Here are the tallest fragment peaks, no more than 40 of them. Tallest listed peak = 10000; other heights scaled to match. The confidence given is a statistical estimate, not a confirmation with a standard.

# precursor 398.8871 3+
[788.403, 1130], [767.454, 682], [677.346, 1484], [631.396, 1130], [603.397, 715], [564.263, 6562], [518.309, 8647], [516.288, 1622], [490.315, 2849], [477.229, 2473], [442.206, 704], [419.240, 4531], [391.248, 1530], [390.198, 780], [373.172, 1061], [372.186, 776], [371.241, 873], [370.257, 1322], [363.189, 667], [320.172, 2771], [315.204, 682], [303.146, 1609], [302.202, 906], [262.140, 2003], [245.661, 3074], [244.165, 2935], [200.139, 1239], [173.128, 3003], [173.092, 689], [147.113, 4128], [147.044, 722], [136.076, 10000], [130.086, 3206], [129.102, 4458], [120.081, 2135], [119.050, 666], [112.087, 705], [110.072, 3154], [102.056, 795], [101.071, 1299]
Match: YRVVLSSQDK, probability 99%
Mods: none | Calculated mass: 1193.6404 Da | Mass error: -0.8 ppm | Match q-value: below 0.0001 | Species: Mus musculus | Measured neutral mass: 1193.639 Da | Residues the ladder does not order: Y1-R2
Fragment assignments: {"101.071": "immonium Q", "112.087": "immonium R-NH3", "129.102": "y1-H2O", "130.086": "y1-NH3", "136.076": "immonium Y", "147.113": "y1", "262.140": "y2", "303.146": "b2-NH3", "320.172": "b2", "372.186": "y3-H2O", "373.172": "y3-NH3", "390.198": "y3", "391.248": "a3", "419.240": "b3", "477.229": "y4", "490.315": "a4", "518.309": "b4", "564.263": "y5", "603.397": "a5", "631.396": "b5", "677.346": "y6"}

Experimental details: Origin (species): Mus musculus. The sample: strain: C57BL/10J; extract: SDS lysate, MED FASP LysC and trypsin digest. The enzyme used for digestion was trypsin. Precursors were fragmented using HCD; instrument: Q Exactive HF.